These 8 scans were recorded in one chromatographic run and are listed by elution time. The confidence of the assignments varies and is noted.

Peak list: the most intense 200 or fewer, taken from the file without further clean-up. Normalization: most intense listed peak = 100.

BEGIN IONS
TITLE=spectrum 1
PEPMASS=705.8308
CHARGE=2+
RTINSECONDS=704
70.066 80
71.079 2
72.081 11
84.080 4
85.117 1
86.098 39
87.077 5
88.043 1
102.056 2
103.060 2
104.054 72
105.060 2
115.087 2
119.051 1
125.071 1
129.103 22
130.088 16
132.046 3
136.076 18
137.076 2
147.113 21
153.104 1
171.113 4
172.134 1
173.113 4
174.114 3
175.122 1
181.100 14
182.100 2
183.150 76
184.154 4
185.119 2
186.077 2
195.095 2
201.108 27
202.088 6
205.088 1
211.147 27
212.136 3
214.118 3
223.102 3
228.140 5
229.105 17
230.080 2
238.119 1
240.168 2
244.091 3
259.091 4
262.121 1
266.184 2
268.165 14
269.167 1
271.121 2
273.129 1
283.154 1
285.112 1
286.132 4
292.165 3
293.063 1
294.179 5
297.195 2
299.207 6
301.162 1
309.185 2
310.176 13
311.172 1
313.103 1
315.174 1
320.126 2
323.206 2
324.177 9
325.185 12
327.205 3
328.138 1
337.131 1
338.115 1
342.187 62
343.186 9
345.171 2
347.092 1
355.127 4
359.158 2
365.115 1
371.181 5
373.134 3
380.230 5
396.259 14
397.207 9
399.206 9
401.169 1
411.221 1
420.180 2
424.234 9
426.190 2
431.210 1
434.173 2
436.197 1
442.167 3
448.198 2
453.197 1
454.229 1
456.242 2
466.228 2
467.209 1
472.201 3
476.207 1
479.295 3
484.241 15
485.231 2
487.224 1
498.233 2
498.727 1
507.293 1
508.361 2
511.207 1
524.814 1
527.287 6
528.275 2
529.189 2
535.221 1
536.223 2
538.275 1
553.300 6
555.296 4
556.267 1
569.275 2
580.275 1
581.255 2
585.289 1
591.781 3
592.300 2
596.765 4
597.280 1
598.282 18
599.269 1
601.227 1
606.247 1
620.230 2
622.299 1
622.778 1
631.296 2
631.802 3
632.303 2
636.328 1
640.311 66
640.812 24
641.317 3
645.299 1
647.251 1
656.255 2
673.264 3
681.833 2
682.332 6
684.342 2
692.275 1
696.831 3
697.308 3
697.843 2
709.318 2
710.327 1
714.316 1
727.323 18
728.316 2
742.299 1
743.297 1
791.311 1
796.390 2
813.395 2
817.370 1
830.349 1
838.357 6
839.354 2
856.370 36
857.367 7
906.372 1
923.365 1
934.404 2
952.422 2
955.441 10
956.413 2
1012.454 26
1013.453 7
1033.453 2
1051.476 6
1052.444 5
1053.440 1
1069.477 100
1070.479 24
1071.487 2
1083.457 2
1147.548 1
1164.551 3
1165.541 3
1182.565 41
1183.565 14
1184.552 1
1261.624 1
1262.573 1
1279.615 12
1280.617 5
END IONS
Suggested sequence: MPLGGVEENSSYK
How sure: 99%
Alternatives: none
Chemical formula: C60H95N15O22S | Monoisotopic mass: 1409.6497 Da | Precursor error: -1.9 ppm | Bond coverage: 12 of 12 | Specificity: one end was not made by the enzyme
What each peak is: 70.066 is immonium P; 72.081 is immonium V; 84.080 is immonium K-NH3; 86.098 is immonium L/I; 102.056 is immonium E; 104.054 is immonium M; 129.103 is y1-H2O; 130.088 is y1-NH3; 136.076 is immonium Y; 147.113 is y1; 171.113 is LG internal; 183.150 is PL-CO internal; 184.154 is PL-CO internal iso1; 201.108 is a2; 211.147 is PL internal; 214.118 is GGV internal; 229.105 is b2; 244.091 is EN internal; 259.091 is EE internal; 268.165 is PLG internal; 269.167 is PLG internal iso1; 292.165 is y2-H2O; 310.176 is y2; 324.177 is b3-H2O; 325.185 is PLGG internal; 327.205 is LGGV internal; 342.187 is b3; 343.186 is b3 iso1; 355.127 is EEN-H2O internal; 373.134 is EEN internal; 397.207 is y3; 399.206 is b4; 420.180 is y7-NH3^2; 466.228 is y4-H2O; 467.209 is y4-NH3; 472.201 is VEEN internal; 484.241 is y4; 553.300 is PLGGVE internal; 555.296 is b6; 580.275 is y5-H2O; 581.255 is y5-NH3; 591.781 is y11^2; 598.282 is y5; 631.296 is y12-H2O^2; 631.802 is y12-NH3^2; 632.303 is y12-NH3^2 iso1; 640.311 is y12^2; 640.812 is y12^2 iso1; 641.317 is y12^2 iso2; 684.342 is b7; 696.831 is precursor-H2O^2; 697.308 is precursor-NH3^2; 709.318 is y6-H2O; 710.327 is y6-H2O iso1; 727.323 is y6; 728.316 is y6 iso1; 813.395 is b8; 838.357 is y7-H2O; 839.354 is y7-H2O iso1; 856.370 is y7; 857.367 is y7 iso1; 955.441 is y8; 1012.454 is y9; 1013.453 is y9 iso1; 1051.476 is y10-H2O; 1052.444 is y10-NH3; 1053.440 is y10-NH3 iso1; 1069.477 is y10; 1070.479 is y10 iso1; 1071.487 is y10 iso2; 1164.551 is y11-H2O; 1165.541 is y11-NH3; 1182.565 is y11; 1183.565 is y11 iso1; 1184.552 is y11 iso2; 1261.624 is y12-H2O; 1262.573 is y12-NH3; 1279.615 is y12; 1280.617 is y12 iso1

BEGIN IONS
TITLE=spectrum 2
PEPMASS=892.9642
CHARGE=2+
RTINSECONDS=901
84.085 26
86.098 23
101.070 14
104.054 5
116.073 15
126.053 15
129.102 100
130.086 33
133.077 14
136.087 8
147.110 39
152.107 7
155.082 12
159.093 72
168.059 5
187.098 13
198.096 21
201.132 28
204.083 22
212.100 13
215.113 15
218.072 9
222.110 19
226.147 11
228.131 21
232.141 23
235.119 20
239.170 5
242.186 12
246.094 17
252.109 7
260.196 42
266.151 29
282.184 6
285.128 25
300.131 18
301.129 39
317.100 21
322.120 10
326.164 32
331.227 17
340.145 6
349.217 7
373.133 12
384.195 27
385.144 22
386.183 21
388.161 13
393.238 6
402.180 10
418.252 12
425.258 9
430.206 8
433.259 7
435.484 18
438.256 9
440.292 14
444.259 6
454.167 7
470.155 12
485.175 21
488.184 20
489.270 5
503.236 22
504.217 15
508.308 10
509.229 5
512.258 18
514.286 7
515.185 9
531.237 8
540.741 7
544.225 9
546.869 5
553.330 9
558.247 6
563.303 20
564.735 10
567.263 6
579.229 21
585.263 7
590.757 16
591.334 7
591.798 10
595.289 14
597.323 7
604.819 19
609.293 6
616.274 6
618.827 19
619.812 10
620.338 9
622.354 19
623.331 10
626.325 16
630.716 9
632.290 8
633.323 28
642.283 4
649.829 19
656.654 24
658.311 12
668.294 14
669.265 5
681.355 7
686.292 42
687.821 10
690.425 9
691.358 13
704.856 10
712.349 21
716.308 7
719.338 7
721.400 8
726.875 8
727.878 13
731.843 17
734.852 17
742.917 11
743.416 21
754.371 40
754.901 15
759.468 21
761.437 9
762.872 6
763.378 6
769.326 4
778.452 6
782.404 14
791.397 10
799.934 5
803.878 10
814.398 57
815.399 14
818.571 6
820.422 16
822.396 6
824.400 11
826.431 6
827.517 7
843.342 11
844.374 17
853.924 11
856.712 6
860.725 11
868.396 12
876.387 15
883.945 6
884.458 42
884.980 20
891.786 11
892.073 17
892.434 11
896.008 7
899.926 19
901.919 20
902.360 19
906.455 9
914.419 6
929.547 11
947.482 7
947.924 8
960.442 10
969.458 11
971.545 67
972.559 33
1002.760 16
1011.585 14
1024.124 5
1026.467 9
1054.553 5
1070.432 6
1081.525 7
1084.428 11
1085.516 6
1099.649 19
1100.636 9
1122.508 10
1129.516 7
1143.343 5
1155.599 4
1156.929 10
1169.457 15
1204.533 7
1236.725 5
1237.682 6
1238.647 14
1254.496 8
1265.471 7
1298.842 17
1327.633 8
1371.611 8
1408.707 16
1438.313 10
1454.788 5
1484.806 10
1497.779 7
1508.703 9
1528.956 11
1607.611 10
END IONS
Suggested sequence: WNTFHKPDLVESAIK
How sure: 99%
Alternatives: none
Chemical formula: C83H125N21O23 | Monoisotopic mass: 1783.9257 Da | Precursor error: -6.6 ppm | Bond coverage: 12 of 14 | Specificity: one end was not made by the enzyme
What each peak is: 86.098 is immonium L/I; 129.102 is y1-H2O; 130.086 is y1-NH3; 147.110 is y1; 159.093 is immonium W; 242.186 is y2-H2O; 260.196 is y2; 301.129 is b2; 331.227 is y3; 385.144 is b3-NH3; 386.183 is TFH internal; 402.180 is b3; 418.252 is y4; 531.237 is b4-H2O; 618.827 is y11^2; 619.812 is b10^2; 658.311 is a5; 668.294 is b5-H2O; 669.265 is b5-NH3; 686.292 is b5; 719.338 is b12-NH3^2; 727.878 is b12^2; 742.917 is y13^2; 754.371 is b13-H2O^2; 759.468 is y7; 791.397 is y14-NH3^2; 799.934 is y14^2; 814.398 is b6; 815.399 is b6 iso1; 883.945 is precursor-H2O^2; 884.458 is precursor-NH3^2; 971.545 is y9; 972.559 is y9 iso1; 1026.467 is b8; 1099.649 is y10; 1100.636 is y10 iso1; 1122.508 is b9-NH3; 1236.725 is y11; 1238.647 is b10; 1484.806 is y13; 1508.703 is b13-NH3

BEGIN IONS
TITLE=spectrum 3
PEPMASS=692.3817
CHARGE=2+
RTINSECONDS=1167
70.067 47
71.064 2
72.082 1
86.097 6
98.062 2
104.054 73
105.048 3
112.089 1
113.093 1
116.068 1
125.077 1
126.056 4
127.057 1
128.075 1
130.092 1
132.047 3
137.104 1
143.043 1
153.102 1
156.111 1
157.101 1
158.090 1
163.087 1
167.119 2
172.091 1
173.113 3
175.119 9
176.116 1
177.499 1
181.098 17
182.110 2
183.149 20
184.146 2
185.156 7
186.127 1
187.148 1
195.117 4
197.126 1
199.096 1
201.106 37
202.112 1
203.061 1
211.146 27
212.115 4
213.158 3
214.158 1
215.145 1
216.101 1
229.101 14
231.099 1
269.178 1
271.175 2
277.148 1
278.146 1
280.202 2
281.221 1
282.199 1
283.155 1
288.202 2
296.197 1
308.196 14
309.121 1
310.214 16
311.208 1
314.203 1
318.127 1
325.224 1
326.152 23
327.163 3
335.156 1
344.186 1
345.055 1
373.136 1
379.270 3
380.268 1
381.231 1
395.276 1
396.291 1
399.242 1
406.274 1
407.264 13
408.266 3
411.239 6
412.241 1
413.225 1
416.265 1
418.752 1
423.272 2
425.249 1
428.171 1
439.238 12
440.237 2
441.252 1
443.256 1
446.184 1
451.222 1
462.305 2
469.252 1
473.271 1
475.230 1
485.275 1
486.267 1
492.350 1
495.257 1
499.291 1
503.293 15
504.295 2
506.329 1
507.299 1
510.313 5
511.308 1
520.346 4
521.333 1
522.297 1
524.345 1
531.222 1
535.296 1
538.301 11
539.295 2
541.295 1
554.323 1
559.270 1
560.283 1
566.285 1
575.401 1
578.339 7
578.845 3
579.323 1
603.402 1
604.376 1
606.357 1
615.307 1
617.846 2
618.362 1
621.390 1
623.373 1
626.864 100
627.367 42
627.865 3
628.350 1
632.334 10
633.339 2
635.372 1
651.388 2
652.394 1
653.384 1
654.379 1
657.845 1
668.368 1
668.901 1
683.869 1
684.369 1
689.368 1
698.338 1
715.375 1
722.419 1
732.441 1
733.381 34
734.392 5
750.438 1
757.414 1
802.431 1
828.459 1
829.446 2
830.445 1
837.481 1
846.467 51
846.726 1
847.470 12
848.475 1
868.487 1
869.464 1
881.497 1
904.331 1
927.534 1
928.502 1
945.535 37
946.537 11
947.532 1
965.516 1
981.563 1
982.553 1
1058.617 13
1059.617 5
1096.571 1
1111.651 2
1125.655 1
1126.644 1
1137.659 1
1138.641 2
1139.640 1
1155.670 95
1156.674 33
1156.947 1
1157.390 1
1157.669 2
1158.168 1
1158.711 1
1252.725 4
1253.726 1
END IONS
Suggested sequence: MPPLVITESQIR
How sure: 99%
Alternatives: none
Chemical formula: C61H106N16O18S | Monoisotopic mass: 1382.7592 Da | Precursor error: -7.5 ppm | Bond coverage: 11 of 11 | Specificity: one end was not made by the enzyme
What each peak is: 70.067 is immonium P; 72.082 is immonium V; 86.097 is immonium L/I; 104.054 is immonium M; 112.089 is immonium R-NH3; 158.090 is y1-NH3; 175.119 is y1; 183.149 is PL-CO internal; 201.106 is a2; 202.112 is a2 iso1; 211.146 is PL internal; 213.158 is LV internal; 214.158 is LV internal iso1; 216.101 is SQ internal; 229.101 is b2; 231.099 is TE internal; 271.175 is y2-NH3; 288.202 is y2; 296.197 is VIT-H2O internal; 308.196 is PPL internal; 310.214 is PLV internal; 314.203 is VIT internal; 318.127 is TES internal; 326.152 is b3; 344.186 is ITE internal; 407.264 is PPLV internal; 408.266 is PPLV internal iso1; 411.239 is a4; 412.241 is a4 iso1; 416.265 is y3; 439.238 is b4; 440.237 is b4 iso1; 443.256 is VITE internal; 446.184 is TESQ internal; 473.271 is y8^2; 485.275 is y4-H2O; 486.267 is y4-NH3; 503.293 is y4; 504.295 is y4 iso1; 510.313 is a5; 511.308 is a5 iso1; 520.346 is PPLVI internal; 524.345 is PLVIT internal; 538.301 is b5; 539.295 is b5 iso1; 578.339 is y10^2; 578.845 is y10^2 iso1; 615.307 is y5-NH3; 621.390 is PPLVIT internal; 626.864 is y11^2; 627.367 is y11^2 iso1; 627.865 is y11^2 iso2; 632.334 is y5; 633.339 is y5 iso1; 651.388 is b6; 652.394 is b6 iso1; 653.384 is PLVITE internal; 654.379 is PLVITE internal iso1; 683.869 is precursor-NH3^2; 684.369 is precursor-NH3^2 iso1; 715.375 is y6-H2O; 733.381 is y6; 734.392 is y6 iso1; 828.459 is y7-H2O; 829.446 is y7-NH3; 830.445 is y7-NH3 iso1; 846.467 is y7; 847.470 is y7 iso1; 848.475 is y7 iso2; 928.502 is y8-NH3; 945.535 is y8; 946.537 is y8 iso1; 947.532 is y8 iso2; 1058.617 is y9; 1059.617 is y9 iso1; 1096.571 is b10; 1137.659 is y10-H2O; 1138.641 is y10-NH3; 1139.640 is y10-NH3 iso1; 1155.670 is y10; 1156.674 is y10 iso1; 1157.669 is y10 iso2; 1252.725 is y11; 1253.726 is y11 iso1

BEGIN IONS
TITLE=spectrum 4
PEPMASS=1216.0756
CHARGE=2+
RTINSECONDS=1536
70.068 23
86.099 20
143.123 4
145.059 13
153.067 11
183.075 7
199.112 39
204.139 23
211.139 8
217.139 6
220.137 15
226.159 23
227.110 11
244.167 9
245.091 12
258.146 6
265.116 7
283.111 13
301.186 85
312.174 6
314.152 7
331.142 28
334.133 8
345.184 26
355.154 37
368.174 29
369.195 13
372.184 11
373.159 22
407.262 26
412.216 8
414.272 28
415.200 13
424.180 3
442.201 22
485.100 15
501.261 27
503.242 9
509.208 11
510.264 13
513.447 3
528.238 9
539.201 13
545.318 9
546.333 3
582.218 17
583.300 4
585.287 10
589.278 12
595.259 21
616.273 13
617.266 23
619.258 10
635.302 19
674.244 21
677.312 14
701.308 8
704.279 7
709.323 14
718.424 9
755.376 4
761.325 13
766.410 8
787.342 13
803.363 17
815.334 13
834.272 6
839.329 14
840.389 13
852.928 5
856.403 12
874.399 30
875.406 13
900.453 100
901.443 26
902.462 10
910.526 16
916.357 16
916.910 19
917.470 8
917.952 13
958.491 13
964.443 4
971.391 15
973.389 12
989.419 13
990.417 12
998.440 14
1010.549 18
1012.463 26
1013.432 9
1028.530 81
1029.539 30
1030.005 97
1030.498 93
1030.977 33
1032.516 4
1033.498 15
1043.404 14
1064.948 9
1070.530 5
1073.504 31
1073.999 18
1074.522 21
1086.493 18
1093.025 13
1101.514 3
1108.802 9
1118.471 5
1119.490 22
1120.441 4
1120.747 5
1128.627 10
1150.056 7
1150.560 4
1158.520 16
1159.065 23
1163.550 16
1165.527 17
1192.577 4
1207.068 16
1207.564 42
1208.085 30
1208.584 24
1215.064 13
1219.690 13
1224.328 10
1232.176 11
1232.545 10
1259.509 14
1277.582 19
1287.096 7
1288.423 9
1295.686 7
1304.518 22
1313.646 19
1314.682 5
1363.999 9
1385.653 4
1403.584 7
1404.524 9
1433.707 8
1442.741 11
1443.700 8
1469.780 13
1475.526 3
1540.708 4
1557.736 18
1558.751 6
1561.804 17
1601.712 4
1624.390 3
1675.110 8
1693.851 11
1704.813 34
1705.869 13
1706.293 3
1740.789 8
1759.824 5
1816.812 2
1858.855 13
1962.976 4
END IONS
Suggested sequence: N[+0.9840]GISPEQFDEWVKPEEMIGPK
How sure: 99%
Alternatives: none
Chemical formula: C109H163N25O36S | Monoisotopic mass: 2430.1413 Da | Precursor error: -1.9 ppm | Bond coverage: 16 of 20
What each peak is: 145.059 is a2; 226.159 is y2-H2O; 244.167 is y2; 258.146 is a3; 301.186 is y3; 355.154 is b4-H2O; 373.159 is b4; 414.272 is y4; 415.200 is EWV internal; 545.318 is y5; 582.218 is b6-NH3; 709.323 is b7-H2O; 803.363 is y7; 852.928 is y14^2; 856.403 is b8-H2O; 874.399 is b8; 875.406 is b8 iso1; 900.453 is y8; 901.443 is y8 iso1; 916.910 is y15^2; 971.391 is b9-H2O; 989.419 is b9; 990.417 is b9 iso1; 1010.549 is y9-H2O; 1028.530 is y9; 1029.539 is y9 iso1; 1030.005 is y17^2; 1030.498 is y17^2 iso1; 1073.504 is y18^2; 1073.999 is y18^2 iso1; 1118.471 is b10; 1150.056 is y20-NH3^2; 1150.560 is y20-NH3^2 iso1; 1158.520 is y20^2; 1207.068 is precursor-H2O^2; 1207.564 is precursor-NH3^2; 1208.085 is precursor-NH3^2 iso1; 1208.584 is precursor-NH3^2 iso2; 1295.686 is y11-H2O; 1304.518 is b11; 1313.646 is y11; 1403.584 is b12; 1442.741 is y12; 1540.708 is y13-NH3; 1557.736 is y13; 1558.751 is y13 iso1; 1704.813 is y14; 1740.789 is b15-NH3

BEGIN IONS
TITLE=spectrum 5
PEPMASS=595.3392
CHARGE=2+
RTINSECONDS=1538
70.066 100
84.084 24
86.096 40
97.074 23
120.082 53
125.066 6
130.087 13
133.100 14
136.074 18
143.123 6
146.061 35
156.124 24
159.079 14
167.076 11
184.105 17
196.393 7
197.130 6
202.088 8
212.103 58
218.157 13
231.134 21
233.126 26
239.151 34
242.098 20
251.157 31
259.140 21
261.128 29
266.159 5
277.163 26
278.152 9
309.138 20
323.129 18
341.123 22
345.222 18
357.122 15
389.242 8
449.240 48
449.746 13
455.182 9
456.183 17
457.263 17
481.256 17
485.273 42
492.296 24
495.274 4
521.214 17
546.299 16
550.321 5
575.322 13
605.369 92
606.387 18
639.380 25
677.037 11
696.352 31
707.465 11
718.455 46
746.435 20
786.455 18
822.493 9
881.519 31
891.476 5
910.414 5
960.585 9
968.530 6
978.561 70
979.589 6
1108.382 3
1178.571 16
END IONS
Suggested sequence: PNPYLLFGIR
How sure: 99%
Alternatives: none
Chemical formula: C58H88N14O13 | Monoisotopic mass: 1188.6655 Da | Precursor error: -1.4 ppm | Bond coverage: 6 of 9 | Specificity: one end was not made by the enzyme
What each peak is: 70.066 is immonium P; 86.096 is immonium L/I; 120.082 is immonium F; 136.074 is immonium Y; 184.105 is a2; 212.103 is b2; 345.222 is y3; 455.182 is b4-NH3; 492.296 is y4; 605.369 is y5; 718.455 is y6; 881.519 is y7; 978.561 is y8

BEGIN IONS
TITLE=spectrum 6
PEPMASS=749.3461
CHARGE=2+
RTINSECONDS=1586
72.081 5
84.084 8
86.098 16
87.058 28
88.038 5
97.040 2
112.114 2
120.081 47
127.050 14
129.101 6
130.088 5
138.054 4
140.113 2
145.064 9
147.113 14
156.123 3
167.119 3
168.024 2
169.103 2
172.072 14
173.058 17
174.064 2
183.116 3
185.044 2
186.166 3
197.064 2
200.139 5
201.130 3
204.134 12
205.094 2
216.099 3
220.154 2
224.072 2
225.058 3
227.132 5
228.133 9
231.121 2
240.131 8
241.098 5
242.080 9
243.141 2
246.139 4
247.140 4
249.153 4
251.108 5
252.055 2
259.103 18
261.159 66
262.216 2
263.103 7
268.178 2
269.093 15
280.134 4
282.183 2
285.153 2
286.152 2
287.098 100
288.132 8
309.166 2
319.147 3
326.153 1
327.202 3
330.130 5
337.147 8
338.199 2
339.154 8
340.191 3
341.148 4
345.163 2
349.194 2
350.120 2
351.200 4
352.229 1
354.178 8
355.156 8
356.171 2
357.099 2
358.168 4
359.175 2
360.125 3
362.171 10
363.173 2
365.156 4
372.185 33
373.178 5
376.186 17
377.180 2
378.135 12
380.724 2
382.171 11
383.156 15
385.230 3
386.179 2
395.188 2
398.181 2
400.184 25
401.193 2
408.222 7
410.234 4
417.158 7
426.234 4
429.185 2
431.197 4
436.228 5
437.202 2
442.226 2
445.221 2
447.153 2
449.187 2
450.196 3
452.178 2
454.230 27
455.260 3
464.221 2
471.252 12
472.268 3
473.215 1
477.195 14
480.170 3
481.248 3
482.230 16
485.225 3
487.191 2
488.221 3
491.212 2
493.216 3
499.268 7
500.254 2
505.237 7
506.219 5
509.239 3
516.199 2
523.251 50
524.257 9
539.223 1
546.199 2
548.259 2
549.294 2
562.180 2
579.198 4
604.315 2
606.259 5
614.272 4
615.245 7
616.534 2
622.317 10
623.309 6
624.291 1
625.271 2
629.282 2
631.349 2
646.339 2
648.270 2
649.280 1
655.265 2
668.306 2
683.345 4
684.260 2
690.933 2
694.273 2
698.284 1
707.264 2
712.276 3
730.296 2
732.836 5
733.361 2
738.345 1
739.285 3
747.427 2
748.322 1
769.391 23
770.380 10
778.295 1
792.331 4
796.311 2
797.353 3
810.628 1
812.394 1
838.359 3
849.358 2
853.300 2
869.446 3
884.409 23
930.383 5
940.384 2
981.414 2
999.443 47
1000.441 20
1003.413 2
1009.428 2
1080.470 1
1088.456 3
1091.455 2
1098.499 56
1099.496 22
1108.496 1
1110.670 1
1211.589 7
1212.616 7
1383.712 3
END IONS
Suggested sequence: N[+0.9840]GNLVDDFVFDGGK
How sure: 70%
Alternatives: NGN[+0.9840]LVDDFVFDGGK 25%
The peaks do not settle the modification site.
What each peak is for the first candidate: 72.081 is immonium V; 84.084 is immonium K-NH3; 86.098 is immonium L/I; 87.058 is immonium N; 88.038 is a1; 120.081 is immonium F; 129.101 is y1-H2O; 130.088 is y1-NH3; 145.064 is a2; 147.113 is y1; 172.072 is GN internal; 173.058 is b2; 174.064 is b2 iso1; 200.139 is NL-CO internal; 204.134 is y2; 228.133 is NL internal; 243.141 is y3-H2O; 247.140 is FV internal; 259.103 is a3; 261.159 is y3; 263.103 is DF internal; 269.093 is b3-H2O; 285.153 is GNL internal; 287.098 is b3; 327.202 is NLV internal; 330.130 is VDD internal; 358.168 is y4-H2O; 362.171 is DFV internal; 363.173 is DFV internal iso1; 372.185 is a4; 376.186 is y4; 378.135 is DDF internal; 382.171 is b4-H2O; 383.156 is b4-NH3; 400.184 is b4; 401.193 is b4 iso1; 442.226 is NLVD internal; 477.195 is VDDF internal; 481.248 is b5-H2O; 482.230 is b5-NH3; 491.212 is y9-H2O^2; 505.237 is y5-H2O; 506.219 is y5-NH3; 509.239 is DFVF internal; 523.251 is y5; 524.257 is y5 iso1; 604.315 is y6-H2O; 614.272 is b6; 622.317 is y6; 712.276 is b7-NH3; 769.391 is y7; 884.409 is y8; 981.414 is y9-H2O; 999.443 is y9; 1000.441 is y9 iso1; 1080.470 is y10-H2O; 1098.499 is y10; 1099.496 is y10 iso1; 1211.589 is y11

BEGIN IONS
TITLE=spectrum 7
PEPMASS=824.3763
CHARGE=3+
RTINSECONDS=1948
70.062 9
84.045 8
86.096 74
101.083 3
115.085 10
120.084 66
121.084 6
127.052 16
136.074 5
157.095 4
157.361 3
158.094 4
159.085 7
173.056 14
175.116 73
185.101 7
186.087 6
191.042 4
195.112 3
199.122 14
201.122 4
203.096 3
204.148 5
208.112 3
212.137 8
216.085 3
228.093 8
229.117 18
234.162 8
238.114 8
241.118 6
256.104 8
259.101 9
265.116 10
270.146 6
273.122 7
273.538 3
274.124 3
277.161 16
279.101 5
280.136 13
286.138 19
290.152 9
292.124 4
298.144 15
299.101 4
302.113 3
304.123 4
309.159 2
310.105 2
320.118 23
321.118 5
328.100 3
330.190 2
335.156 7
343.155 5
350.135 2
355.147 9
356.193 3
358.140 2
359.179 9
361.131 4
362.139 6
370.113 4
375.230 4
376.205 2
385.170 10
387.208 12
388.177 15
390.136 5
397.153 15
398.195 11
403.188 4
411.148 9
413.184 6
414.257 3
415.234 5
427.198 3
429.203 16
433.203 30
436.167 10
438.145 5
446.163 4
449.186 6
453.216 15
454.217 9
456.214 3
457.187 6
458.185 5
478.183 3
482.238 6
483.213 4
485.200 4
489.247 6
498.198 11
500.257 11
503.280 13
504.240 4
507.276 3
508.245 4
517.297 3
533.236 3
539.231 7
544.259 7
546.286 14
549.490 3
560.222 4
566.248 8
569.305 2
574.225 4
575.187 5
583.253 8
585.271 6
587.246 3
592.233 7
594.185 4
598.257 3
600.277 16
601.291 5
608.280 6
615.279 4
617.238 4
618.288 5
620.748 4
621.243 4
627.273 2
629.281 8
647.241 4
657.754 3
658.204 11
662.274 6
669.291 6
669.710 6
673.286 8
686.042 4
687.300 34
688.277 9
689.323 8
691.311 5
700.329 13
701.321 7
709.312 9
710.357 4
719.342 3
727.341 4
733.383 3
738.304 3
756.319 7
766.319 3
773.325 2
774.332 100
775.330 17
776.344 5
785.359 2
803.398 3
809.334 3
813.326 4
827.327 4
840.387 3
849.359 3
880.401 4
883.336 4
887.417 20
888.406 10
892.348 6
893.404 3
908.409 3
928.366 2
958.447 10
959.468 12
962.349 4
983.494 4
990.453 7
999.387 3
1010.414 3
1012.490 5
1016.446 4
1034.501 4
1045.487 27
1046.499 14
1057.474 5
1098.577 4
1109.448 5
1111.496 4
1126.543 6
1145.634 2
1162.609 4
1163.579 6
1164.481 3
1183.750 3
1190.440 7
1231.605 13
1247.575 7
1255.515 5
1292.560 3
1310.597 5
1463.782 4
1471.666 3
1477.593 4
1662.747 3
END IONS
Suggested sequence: GDFLGDIYTEESVSALSSFYDR
How sure: 99%
Alternatives: none
Chemical formula: C110H159N25O40 | Monoisotopic mass: 2470.1176 Da | Precursor error: -4.3 ppm | Bond coverage: 14 of 21 | Specificity: one end was not made by the enzyme
What each peak is: 84.045 is immonium E-H2O; 86.096 is immonium L/I; 120.084 is immonium F; 136.074 is immonium Y; 158.094 is y1-NH3; 173.056 is b2; 175.116 is y1; 201.122 is LS internal; 229.117 is DI internal; 265.116 is YT internal; 273.122 is y2-NH3; 274.124 is y2-NH3 iso1; 286.138 is LGD internal; 290.152 is y2; 292.124 is a3; 302.113 is b3-H2O; 320.118 is b3; 321.118 is b3 iso1; 335.156 is y5-H2O^2; 433.203 is b4; 436.167 is y3-NH3; 453.216 is y3; 454.217 is y3 iso1; 485.200 is SSFY internal; 583.253 is y4-NH3; 587.246 is b6-H2O; 600.277 is y4; 601.291 is y4 iso1; 669.291 is y5-H2O; 687.300 is y5; 700.329 is b7-H2O; 701.321 is b7-H2O iso1; 756.319 is y6-H2O; 774.332 is y6; 775.330 is y6 iso1; 776.344 is y6 iso2; 887.417 is y7; 888.406 is y7 iso1; 958.447 is y8; 1045.487 is y9; 1046.499 is y9 iso1; 1111.496 is b10; 1126.543 is y10-H2O; 1231.605 is y11; 1471.666 is y13-H2O

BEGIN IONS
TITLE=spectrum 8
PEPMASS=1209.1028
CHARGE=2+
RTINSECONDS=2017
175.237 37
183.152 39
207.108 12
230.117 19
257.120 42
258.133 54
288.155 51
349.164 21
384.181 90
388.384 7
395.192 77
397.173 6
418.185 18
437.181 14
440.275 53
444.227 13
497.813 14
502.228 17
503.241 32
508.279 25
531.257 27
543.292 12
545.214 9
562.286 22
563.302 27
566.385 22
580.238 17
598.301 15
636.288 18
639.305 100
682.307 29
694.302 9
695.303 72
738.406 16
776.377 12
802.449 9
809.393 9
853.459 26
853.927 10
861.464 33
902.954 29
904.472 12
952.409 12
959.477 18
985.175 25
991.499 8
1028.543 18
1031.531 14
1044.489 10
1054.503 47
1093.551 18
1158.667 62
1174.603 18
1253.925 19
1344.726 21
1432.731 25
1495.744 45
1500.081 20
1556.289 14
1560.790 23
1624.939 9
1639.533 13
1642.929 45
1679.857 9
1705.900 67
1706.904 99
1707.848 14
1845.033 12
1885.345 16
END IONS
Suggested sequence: SLSGGFYPISGILANDSVMLTM[+15.9949]K
How sure: 90%
Alternatives: none
Chemical formula: C107H173N25O34S2 | Monoisotopic mass: 2416.2018 Da | Precursor error: -4.5 ppm | Bond coverage: 9 of 22
What each peak is: 288.155 is b3; 384.181 is b5-H2O; 395.192 is y3; 508.279 is y4; 531.257 is b6-H2O; 639.305 is y5; 694.302 is b7-H2O; 738.406 is y6; 809.393 is b8; 853.459 is y16^2; 904.472 is b9-H2O; 991.499 is b10-H2O; 1028.543 is y19-NH3^2; 1054.503 is y9; 1344.726 is y13-CH4SO; 1495.744 is y14; 1679.857 is b17; 1705.900 is y16; 1706.904 is y16 iso1

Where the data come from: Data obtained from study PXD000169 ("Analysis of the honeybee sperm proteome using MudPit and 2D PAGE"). Taxon: Apis mellifera. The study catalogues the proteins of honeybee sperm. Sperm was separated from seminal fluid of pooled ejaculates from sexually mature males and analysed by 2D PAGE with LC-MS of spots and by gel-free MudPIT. Semen from mature males pooled, sperm pelleted by repeated centrifugation in Hayes solution; trypsin digestion; MudPIT: strong cation exchange then C18 reverse-phase HPLC on Agilent QTOF; 2D PAGE spots on C18 with Agilent ion trap. Digest: trypsin.